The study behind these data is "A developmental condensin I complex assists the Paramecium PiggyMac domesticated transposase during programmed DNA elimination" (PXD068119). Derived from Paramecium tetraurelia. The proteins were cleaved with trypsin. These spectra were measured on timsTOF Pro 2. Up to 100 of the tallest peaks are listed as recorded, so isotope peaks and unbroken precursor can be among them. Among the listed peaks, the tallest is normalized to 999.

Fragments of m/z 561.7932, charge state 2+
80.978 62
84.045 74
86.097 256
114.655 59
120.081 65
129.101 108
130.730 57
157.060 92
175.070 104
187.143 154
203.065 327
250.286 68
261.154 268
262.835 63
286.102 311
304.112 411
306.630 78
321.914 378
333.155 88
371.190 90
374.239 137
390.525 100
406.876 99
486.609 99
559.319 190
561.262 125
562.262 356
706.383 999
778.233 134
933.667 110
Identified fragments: 261.154 (y2), 374.239 (y3), 559.319 (y5), 706.383 (y6), 203.065 (b2), 304.112 (b3), 129.101 (y1-H2O), 286.102 (b3-H2O), 175.070 (a2), 333.155 (int. FNA), 86.097 (imm. L/I), 120.081 (imm. F)
Top hit: SDTLFNALNK
Confidence: 99%
Mods: none
Chemical formula: C49H79N13O17
Theoretical neutral mass: 1121.5717 Da
Intensity explained: 60%
Cleavages seen: 6 of 9
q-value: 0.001
Organism: Paramecium tetraurelia
Measured neutral mass: 1121.572 Da
Residues the ladder does not order: S1-D2, N6-A7, N9-K10